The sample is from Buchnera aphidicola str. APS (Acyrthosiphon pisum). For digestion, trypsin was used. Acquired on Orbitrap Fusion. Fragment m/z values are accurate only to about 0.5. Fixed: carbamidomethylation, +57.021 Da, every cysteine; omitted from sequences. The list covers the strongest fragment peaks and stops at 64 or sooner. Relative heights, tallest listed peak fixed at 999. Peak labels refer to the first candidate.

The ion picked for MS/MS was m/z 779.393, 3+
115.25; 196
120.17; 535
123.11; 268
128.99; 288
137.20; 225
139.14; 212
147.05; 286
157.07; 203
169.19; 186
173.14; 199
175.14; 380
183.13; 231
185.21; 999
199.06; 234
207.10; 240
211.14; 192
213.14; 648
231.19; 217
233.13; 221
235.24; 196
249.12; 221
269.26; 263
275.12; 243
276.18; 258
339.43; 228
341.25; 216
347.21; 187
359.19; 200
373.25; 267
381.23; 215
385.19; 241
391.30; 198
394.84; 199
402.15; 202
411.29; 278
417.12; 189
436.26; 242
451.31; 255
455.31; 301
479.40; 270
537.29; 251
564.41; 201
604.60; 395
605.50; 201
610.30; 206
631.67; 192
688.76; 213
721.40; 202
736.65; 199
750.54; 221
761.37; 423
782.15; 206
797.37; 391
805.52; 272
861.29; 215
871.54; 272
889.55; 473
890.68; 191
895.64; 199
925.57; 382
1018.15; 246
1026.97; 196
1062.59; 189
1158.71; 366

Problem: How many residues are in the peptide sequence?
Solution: 22 residues long.

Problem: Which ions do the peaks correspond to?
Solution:
- y1, 147.05
- y2, 275.12
- y4, 537.29
- y4^2, 269.26
- y6, 797.37
- y9, 1158.71
- y11^2, 688.76
- y13^2, 782.15
- y16^2, 889.55
- y19^2, 1026.97
- y20^2, 1062.59
- b2, 213.14
- b4, 341.25
- y19-18^2, 1018.15
- b16-18^2, 761.37
- a2, 185.21
- immonium F, 120.17

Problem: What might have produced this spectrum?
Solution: VIAGFAGGTADAFTLFEMFDKK
Estimated probability: 99%
Also possible: none

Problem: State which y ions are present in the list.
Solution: y1, y2, y4, y6, y9, y11, y13, y16, y19 and y20.

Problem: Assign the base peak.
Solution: m/z 185.21 represents a2, namely the first 2 residues (VI), charge 1+, minus CO.

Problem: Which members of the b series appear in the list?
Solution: b2 and b4.